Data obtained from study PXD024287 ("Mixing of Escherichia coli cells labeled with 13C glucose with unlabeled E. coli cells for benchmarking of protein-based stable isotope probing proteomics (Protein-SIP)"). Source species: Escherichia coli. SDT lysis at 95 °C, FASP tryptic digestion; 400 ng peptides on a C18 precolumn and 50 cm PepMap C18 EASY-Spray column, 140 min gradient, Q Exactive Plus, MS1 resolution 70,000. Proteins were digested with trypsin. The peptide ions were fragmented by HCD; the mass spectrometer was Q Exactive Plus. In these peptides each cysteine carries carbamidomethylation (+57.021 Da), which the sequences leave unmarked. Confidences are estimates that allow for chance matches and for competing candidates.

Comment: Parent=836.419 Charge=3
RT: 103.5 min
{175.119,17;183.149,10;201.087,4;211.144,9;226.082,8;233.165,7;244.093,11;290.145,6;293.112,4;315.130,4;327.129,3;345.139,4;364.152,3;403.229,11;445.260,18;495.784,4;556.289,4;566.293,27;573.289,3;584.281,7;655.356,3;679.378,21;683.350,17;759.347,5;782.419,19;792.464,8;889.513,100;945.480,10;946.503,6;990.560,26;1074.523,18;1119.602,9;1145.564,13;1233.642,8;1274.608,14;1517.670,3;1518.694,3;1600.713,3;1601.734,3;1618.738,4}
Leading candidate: LFDAHVVYEAENETPLLYIDR
Match probability: 99%
Calculated monoisotopic mass: 2506.2380 Da
Intensity explained: 97%
Backbone bonds with an ion: 16 of 20
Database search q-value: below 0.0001
Protein match: 3-isopropylmalate dehydratase large subunit (leuC, Q8XA00)
Order not shown by the fragments: L1-H5
Explained peaks: y1 at 175.12 | PL-CO internal at 183.15 | EA internal at 201.09 | PL internal at 211.14 | EN-H2O internal at 226.08 | a2 at 233.17 | EN internal at 244.09 | y2 at 290.15 | YE internal at 293.11 | AEN internal at 315.13 | NET-H2O internal at 327.13 | NET internal at 345.14 | YEA internal at 364.15 | y3 at 403.23 | y7²⁺ at 445.26 | y8²⁺ at 495.78 | a5 at 556.29 | y4 at 566.29 | b10²⁺ at 573.29 | b5 at 584.28 | a6 at 655.36 | y5 at 679.38 | b6 at 683.35 | b13²⁺ at 759.35 | b7 at 782.42 | y6 at 792.46 | y7 at 889.51 | b8 at 945.48 | y8 at 990.56 | b9 at 1074.52 | y9 at 1119.60 | b10 at 1145.56 | y10 at 1233.64 | b11 at 1274.61 | b14-H2O at 1600.71 | b14 at 1618.74